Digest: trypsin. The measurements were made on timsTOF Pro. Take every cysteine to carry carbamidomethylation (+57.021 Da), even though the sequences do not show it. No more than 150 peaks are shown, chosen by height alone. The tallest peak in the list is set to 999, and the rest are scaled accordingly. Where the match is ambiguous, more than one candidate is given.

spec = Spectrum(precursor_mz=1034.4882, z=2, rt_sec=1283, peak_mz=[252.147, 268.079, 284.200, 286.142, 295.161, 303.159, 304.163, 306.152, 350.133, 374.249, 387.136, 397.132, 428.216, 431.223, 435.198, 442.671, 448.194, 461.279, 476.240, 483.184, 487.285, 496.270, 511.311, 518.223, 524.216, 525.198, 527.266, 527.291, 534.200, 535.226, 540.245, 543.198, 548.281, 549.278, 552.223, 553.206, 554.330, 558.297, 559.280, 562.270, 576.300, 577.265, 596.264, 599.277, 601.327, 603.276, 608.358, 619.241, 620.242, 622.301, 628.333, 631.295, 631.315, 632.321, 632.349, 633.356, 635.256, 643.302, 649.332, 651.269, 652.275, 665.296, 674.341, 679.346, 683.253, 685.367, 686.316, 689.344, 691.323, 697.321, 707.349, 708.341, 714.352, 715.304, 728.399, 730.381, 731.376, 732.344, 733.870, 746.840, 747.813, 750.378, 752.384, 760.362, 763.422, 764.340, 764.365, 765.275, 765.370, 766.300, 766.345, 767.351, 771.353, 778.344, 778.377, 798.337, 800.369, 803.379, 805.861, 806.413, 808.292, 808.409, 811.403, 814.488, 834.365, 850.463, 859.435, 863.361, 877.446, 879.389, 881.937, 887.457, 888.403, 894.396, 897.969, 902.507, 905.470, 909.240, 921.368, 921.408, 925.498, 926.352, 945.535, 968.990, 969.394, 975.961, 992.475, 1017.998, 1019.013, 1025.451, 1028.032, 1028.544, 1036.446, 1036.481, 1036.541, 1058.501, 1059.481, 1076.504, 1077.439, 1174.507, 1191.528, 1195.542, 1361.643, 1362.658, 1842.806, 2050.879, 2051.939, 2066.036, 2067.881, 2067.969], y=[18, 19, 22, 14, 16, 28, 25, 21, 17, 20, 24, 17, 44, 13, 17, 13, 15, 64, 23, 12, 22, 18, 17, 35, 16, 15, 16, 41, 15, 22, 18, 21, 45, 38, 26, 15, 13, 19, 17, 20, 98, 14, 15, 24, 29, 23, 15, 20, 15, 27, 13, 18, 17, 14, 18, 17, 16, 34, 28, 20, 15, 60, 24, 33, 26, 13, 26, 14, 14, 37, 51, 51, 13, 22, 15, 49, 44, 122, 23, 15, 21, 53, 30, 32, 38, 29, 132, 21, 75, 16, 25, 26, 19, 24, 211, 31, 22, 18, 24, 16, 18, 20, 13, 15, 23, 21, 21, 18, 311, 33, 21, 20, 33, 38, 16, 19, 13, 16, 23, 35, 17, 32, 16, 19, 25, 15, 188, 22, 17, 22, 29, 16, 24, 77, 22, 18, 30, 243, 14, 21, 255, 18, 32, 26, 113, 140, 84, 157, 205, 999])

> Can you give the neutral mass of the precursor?
The expression (m/z − 1.00728) × 2 evaluates to 2066.962 Da.

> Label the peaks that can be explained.
435.198 -> y(3) +EMR | 548.281 -> y(4) +I | 649.332 -> y(5) +T | 764.365 -> y(6) +D | 1076.504 -> y(9) +PNT | 1191.528 -> y(10) +D | 596.264 -> y(10)^2+ | 1361.643 -> y(12) +AV | 746.840 -> y(13)^2+ +M | 921.408 -> y(16)^2+ +FSD | 374.249 -> b(3) +IIF | 461.279 -> b(4) +S | 576.300 -> b(5) +D | 707.349 -> b(6) +M | 778.377 -> b(7) +A | 877.446 -> b(8) +V | 992.475 -> b(9) +D | 631.315 -> y(5)-H2O | 1058.501 -> y(9)-H2O | 1059.481 -> y(9)-NH3 | 1174.507 -> y(10)-NH3 | 558.297 -> b(5)-H2O | 689.344 -> b(6)-H2O | 760.362 -> b(7)-H2O | 859.435 -> b(8)-H2O | 679.346 -> a(6) | 2067.969 -> p | 286.142 -> internal AVD | 350.133 -> internal FSD | 632.321 -> y(5)-H2O 13C | 765.370 -> y(6) 13C | 1362.658 -> y(12) 13C

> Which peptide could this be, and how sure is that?
IIFSDMAVDPNTDTIEMR
Reliability: 0.99
Runners-up: -